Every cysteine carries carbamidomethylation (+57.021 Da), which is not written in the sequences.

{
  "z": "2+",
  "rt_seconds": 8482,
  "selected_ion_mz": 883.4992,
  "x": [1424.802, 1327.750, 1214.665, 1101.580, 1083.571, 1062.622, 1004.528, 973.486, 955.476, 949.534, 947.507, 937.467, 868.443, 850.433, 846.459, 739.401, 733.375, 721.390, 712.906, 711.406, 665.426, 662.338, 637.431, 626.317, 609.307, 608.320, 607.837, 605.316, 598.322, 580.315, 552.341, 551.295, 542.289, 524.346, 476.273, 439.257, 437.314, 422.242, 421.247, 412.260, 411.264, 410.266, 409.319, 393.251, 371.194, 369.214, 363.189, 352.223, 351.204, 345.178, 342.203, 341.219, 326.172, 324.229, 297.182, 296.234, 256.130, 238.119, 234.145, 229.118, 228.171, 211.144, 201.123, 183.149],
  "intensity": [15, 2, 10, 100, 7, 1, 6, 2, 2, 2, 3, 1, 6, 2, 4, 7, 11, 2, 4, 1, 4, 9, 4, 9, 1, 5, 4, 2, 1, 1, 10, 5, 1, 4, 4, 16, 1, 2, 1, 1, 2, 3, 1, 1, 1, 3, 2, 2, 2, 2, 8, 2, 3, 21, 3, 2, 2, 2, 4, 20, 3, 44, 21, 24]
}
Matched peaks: 234.145 (y2) | 363.189 (y3) | 476.273 (y4) | 605.316 (y5) | 662.338 (y6) | 733.375 (y7) | 846.459 (y8) | 947.507 (y9) | 1004.528 (y10) | 1101.580 (y11) | 551.295 (y11++) | 1214.665 (y12) | 607.837 (y12++) | 1327.750 (y13) | 1424.802 (y14) | 712.906 (y14++) | 229.118 (b2) | 342.203 (b3) | 439.257 (b4) | 552.341 (b5) | 665.426 (b6) | 345.178 (y3-H2O) | 1083.571 (y11-H2O) | 542.289 (y11-H2O++) | 421.247 (b4-H2O) | 201.123 (a2) | 411.264 (a4) | 524.346 (a5) | 637.431 (a6) | 183.149 (int(LP-CO)) | 211.144 (int(LP)) | 238.119 (int(PGT-H2O)) | 256.130 (int(PGT)) | 324.229 (int(LLP)) | 369.214 (int(LPGT)) | 371.194 (int(IAGE)) | 437.314 (int(LLPL))
Interpretation: DLLPLLPGTIAGEIESK
ID confidence: near certain
PTMs: none | Backbone bonds with an ion: 14 of 16 | Source protein: Integrin beta-8 (ITGB8, P26012)

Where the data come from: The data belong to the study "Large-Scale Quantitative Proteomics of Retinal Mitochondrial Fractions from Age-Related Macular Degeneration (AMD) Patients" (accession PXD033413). The sample comes from Homo sapiens. For digestion, trypsin was used. Instrument | Orbitrap Fusion Lumos.